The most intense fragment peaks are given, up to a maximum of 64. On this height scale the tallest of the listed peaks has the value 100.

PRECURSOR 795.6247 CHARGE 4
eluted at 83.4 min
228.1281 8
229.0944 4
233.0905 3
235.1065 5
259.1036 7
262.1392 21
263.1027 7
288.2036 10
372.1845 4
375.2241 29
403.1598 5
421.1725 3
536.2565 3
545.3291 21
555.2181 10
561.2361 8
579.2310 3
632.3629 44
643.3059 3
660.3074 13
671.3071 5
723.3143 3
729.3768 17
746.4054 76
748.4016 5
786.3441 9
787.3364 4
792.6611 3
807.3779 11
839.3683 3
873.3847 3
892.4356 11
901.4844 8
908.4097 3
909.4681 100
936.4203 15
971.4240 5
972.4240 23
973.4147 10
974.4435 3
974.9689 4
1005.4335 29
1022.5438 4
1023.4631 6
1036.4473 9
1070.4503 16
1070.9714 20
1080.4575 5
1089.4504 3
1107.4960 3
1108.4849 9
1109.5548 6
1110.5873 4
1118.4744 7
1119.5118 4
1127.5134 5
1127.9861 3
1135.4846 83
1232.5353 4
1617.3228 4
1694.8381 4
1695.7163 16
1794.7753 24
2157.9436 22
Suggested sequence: FDSALHDWYPPGHGDVFESLYNSGILDK (very high, 99%)
PTMs: none
Precursor error: +0.8 ppm
Matched intensity: 68%
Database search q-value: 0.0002
Source protein: UTP--glucose-1-phosphate uridylyltransferase (SMACR_04810, A0A8S8ZWD4)
Location: 224-251
Termini: one end was not made by the enzyme
Order not fixed by the main ion series: F1-D2, S3-A4, L5-H6, P11-D15, E18-S19, G24-I25, D27-K28
Fragment ions:
235.11  a2
259.10  int(NSG)
262.14  y2
263.10  b2
375.22  y3
403.16  b4-H2O
421.17  b4
545.33  y5
632.36  y6
671.31  b6
729.38  y7-NH3
746.41  y7
786.34  b7
839.37  b15-H2O²⁺
892.44  y8-NH3
909.47  y8
971.42  b17²⁺
972.42  b8
1022.54  y9
1070.45  b19-H2O²⁺
1107.50  a9
1135.48  b9
1232.54  b10
1695.72  b15
1794.78  b16
2157.94  b19

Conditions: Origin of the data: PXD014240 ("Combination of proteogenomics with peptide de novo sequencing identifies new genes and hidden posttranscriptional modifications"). Sample organism: Sordaria macrospora. The protease here was trypsin.